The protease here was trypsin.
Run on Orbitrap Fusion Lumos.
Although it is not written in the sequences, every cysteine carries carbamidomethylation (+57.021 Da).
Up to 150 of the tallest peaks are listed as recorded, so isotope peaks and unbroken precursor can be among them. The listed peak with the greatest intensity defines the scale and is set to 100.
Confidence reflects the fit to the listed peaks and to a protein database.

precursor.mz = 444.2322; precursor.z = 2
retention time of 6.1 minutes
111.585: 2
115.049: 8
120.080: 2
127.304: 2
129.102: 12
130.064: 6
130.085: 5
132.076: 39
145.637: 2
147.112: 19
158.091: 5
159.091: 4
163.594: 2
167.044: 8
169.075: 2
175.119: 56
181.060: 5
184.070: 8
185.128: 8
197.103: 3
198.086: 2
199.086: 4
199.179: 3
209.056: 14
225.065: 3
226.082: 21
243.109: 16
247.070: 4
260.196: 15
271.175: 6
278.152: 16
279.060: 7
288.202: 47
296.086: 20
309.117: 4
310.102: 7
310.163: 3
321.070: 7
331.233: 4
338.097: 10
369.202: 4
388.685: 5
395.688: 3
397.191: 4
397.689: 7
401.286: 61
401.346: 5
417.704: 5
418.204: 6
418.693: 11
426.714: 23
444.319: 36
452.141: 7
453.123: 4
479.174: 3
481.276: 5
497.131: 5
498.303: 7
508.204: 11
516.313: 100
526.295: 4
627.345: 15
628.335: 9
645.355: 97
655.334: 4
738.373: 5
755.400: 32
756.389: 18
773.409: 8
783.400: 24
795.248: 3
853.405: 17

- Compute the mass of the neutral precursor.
  Computed: 886.450 Da. Method: (m/z − 1.00728) × 2.

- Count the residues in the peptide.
  Peptide length = 7 residues.

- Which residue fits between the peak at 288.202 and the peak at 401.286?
  Gap 113.084: leucine or isoleucine (L/I), residue mass 113.084.

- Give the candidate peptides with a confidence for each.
  NQEDLLR [99%]

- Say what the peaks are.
  175.119 y1; 288.202 y2; 401.286 y3; 516.313 y4; 645.355 y5; 773.409 y6; 243.109 b2; 158.091 y1-NH3; 271.175 y2-NH3; 498.303 y4-H2O; 627.345 y5-H2O; 628.335 y5-NH3; 755.400 y6-H2O; 756.389 y6-NH3; 226.082 b2-NH3

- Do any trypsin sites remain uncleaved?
  Zero missed sites.

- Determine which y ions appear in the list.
  y1, y2, y3, y4, y5 and y6.

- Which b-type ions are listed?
  b2.